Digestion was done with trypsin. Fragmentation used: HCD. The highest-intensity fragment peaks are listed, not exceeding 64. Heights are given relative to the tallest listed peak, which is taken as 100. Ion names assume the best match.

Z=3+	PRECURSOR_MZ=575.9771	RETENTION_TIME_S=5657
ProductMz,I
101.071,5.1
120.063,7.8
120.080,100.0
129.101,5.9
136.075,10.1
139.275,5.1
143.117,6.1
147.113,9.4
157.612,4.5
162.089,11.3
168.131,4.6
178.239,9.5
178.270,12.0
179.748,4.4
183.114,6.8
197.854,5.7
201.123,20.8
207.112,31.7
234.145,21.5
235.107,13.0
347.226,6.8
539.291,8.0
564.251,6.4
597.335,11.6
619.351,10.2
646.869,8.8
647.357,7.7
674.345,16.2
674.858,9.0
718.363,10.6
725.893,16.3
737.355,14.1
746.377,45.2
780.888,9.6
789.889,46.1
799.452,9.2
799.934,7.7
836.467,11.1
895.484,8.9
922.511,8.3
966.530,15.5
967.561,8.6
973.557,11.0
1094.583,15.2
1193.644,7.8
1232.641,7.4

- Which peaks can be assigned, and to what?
  147.113 y1 +K | 619.351 y5 | 895.484 y7 +YL | 966.530 y8 +A | 1094.583 y9 +Q | 1193.644 y10 +V | 597.335 y10 2+ | 646.869 y11 2+ +V | 725.893 y13 2+ +GT | 129.101 y1-H2O | 539.291 y9-NH3 2+ | 101.071 a2 | 120.080 immonium F | 136.075 immonium Y

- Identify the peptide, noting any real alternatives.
  GAFGTVVQAYLTQDKK, 0.99